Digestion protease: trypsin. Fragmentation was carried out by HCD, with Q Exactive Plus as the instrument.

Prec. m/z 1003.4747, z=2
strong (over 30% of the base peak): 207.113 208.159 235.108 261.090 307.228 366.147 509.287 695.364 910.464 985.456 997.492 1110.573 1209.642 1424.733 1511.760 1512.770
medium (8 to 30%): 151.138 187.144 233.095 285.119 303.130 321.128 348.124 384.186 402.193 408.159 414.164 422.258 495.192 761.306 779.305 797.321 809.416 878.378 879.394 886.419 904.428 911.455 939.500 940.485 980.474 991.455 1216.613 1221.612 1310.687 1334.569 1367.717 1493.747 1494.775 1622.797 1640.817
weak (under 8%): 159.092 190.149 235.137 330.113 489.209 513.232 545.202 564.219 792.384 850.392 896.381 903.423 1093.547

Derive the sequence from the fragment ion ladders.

The precursor at m/z 1003.4747 with charge 2+ has a neutral mass of 2004.935 Da.

y ladder, read from the C-terminal end, beginning with water plus a proton (19.018):
y1 151.138: +132.120 = K(+4.03)
y2 208.159: +57.021 = G
y3 307.228: +99.069 = V
y4 422.258: +115.030 = D
y5 509.287: +87.029 = S
y6 695.364: +186.077 = W
y7 809.416: +114.052 = N
y8 910.464: +101.048 = T
y9 997.492: +87.028 = S
y10 1110.573: +113.081 = L/I
y11 1209.642: +99.069 = V
y12 1310.687: +101.045 = T
y13 1367.717: +57.030 = G
y14 1424.733: +57.016 = G
y15 1511.760: +87.027 = S
y16 1640.817: +129.057 = E
Remainder from the last y ion to MH+: 365.13 = a gap (residues unknown)

The b ions, taken from the N-terminus, build up from a proton (1.007):
b2 235.108: +234.101 = tentatively A + Y, or F + S, or H + P, order unknown
b3 366.147: +131.039 = M
b4 495.192: +129.045 = E
b? 797.321: +302.129 = a gap (residues unknown)
b? 896.381: +99.060 = V

Combined: [gap 234.101]MESGGTVLSTNWSDVGK(+4). These steps give only the mass of each gap. Any L could be I.

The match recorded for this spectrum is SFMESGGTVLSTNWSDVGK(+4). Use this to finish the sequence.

SF accounts for the 234.101 gap (calc. 234.100).
Whole peptide: calculated 2004.940 Da, measured 2004.935.

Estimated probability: 0.99
Marked peaks: 151.138: y1 | 208.159: y2 | 307.228: y3 | 422.258: y4 | 509.287: y5 | 695.364: y6 | 809.416: y7 | 910.464: y8 | 997.492: y9 | 1110.573: y10 | 1209.642: y11 | 1310.687: y12 | 1367.717: y13 | 1424.733: y14 | 1511.760: y15 | 1640.817: y16 | 886.419: y17^2 | 235.108: b2 | 366.147: b3 | 495.192: b4 | 797.321: b8 | 896.381: b9 | 190.149: y2-H2O | 792.384: y7-NH3 | 980.474: y9-NH3 | 1093.547: y10-NH3 | 1493.747: y15-H2O | 1622.797: y16-H2O | 564.219: b5-H2O | 779.305: b8-H2O | 878.378: b9-H2O | 991.455: b10-H2O | 207.113: a2 | 233.095: int(ME-CO) | 261.090: int(ME) | 285.119: int(STN-H2O) | 303.130: int(STN) | 330.113: int(MES-H2O) | 348.124: int(MES) | 408.159: int(FME) | 489.209: int(STNW) | 159.092: imm(W) | 1512.770: y15 isotope